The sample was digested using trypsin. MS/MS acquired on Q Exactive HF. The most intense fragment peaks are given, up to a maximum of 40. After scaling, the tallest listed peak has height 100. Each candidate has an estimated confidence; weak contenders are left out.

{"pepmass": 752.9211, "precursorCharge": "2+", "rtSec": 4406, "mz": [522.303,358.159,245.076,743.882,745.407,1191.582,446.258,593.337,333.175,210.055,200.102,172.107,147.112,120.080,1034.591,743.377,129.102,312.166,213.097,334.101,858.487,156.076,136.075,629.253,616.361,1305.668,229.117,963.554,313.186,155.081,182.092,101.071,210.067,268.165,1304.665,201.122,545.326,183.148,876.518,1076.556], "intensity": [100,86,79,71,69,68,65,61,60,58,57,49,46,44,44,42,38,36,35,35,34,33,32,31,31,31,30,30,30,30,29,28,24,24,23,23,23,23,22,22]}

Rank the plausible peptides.
EDIIASGLIAPIVGH [99%]

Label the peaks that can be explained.
156.076 y1, 213.097 y2, 245.076 b2, 312.166 y3, 358.159 b3, 522.303 y5, 593.337 y6, 876.518 y9, 963.554 y10, 1034.591 y11

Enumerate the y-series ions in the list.
y1, y2, y3, y5, y6, y9, y10 and y11.